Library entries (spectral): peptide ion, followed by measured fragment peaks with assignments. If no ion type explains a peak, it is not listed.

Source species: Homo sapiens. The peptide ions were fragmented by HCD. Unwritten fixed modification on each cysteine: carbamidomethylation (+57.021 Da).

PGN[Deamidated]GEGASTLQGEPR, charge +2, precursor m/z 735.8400
155.0816: 26% [b2]
255.1440: 9% [y2-NH3]
270.1081: 24% [b3]
272.1717: 100% [y2]
327.1284: 9% [b4]
456.1714: 14% [b5]
458.2356: 27% [y4]
584.2307: 8% [b7]
586.2927: 11% [y5]
699.3774: 11% [y6]
800.4247: 12% [y7]
887.4569: 46% [y8]
1015.5168: 45% [y10]
1144.5541: 24% [y11]
1201.5833: 15% [y12]
1316.6044: 31% [y13]
1373.6194: 36% [y14]
Probability correct: 90%